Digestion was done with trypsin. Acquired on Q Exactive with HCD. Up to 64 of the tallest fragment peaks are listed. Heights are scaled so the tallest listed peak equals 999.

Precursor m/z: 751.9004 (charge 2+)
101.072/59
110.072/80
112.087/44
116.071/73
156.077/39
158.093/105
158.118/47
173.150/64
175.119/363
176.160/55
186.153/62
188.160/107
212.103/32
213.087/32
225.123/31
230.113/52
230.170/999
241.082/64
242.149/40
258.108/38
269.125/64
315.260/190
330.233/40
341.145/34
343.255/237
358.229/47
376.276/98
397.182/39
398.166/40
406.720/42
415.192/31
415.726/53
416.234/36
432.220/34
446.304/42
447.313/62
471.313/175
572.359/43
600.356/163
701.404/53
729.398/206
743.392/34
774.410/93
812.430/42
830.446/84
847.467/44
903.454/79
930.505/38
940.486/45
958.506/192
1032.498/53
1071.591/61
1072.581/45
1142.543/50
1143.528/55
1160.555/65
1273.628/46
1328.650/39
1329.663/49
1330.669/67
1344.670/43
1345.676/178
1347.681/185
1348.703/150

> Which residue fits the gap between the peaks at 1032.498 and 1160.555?
The gap amounts to 128.057; the matching residue is glutamine (Q) at residue mass 128.059.

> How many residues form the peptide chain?
10 residues.

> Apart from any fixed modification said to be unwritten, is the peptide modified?
Yes, it bears a TMT 6/10/11-plex tag on the N-terminus.

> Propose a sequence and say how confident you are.
* [TMT6plex]-LQEETQLQER (prob. 0.90)

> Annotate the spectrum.
175.12 is y1 | 432.22 is y3 | 774.41 is y6 | 903.45 is y7 | 1032.50 is y8 | 1160.56 is y9 | 343.26 is b1 | 471.31 is b2 | 600.36 is b3 | 729.40 is b4 | 830.45 is b5 | 958.51 is b6 | 1071.59 is b7 | 158.09 is y1-17 | 415.19 is y3-17 | 1142.54 is y9-18 | 1143.53 is y9-17 | 812.43 is b5-18 | 940.49 is b6-18 | 315.26 is a1 | 572.36 is a3 | 701.40 is a4 | 930.51 is a6 | 743.39 is parent-17^2 | 212.10 is int. TQ-18 | 230.11 is int. TQ | 242.15 is int. QL | 258.11 is int. QE | 101.07 is Q immonium | 112.09 is R-17 immonium | 230.17 is cleaved tag

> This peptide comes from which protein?
Transmembrane and coiled-coil domain-containing protein 6 (Tmco6, Q8BQX5), residues 473 to 482.